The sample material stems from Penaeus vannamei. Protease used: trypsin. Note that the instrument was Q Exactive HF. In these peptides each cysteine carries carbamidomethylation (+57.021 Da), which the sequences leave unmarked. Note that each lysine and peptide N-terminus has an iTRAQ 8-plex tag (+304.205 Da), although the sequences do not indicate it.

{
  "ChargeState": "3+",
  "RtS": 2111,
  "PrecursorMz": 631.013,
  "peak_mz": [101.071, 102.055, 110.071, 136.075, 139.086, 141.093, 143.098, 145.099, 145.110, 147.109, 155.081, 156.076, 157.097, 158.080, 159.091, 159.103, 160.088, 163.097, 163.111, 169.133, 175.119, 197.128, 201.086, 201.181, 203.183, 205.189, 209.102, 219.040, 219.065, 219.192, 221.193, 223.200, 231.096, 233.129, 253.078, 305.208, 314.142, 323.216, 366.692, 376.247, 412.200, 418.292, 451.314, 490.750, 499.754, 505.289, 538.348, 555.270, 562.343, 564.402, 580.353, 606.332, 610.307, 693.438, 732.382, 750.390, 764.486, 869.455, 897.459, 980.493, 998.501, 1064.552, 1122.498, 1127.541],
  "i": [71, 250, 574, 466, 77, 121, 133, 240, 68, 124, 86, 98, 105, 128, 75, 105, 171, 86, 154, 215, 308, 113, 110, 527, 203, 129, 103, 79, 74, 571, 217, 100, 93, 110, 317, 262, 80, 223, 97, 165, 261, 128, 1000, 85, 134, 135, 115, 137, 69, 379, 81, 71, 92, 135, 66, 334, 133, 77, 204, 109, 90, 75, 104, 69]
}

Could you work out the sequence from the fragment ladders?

Precursor record: m/z 631.013 | charge 3+ | neutral mass 1890.017 Da.

y series read C-terminus first; origin at water plus a proton (19.018):
y1 451.314: +432.296 = K(+304.21)
y2 564.402: +113.088 = L/I
y3 693.438: +129.036 = E
y4 764.486: +71.048 = A
Step from the final y ion to the whole peptide (MH+): 1126.54 = a gap, left open

b series, N-terminal residue first, counted from a proton (1.007):
b1 376.247: +375.240 = A with the terminal +304.21
b2 505.289: +129.042 = E
b3 606.332: +101.043 = T
b5 750.390: +144.058 = maybe G + S; order not shown
b6 897.459: +147.069 = F
b7 998.501: +101.042 = T
b8 1127.541: +129.040 = E

The steps fix AET<gap 144.058>FTEAELK, where a mass stands for residues that they leave open. I and L are not distinguished.

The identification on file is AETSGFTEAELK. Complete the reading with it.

SG weighs 144.053, for the gap of 144.058.
Whole peptide: calculated 1890.020 Da, measured 1890.017.

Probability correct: 0.99
Annotation: 102.06 immonium E; 305.21 whole tag; 376.25 b1; 451.31 y1; 505.29 b2; 564.40 y2; 606.33 b3; 693.44 y3; 732.38 b5-H2O; 750.39 b5; 764.49 y4; 869.46 a6; 897.46 b6; 980.49 b7-H2O; 998.50 b7; 1127.54 b8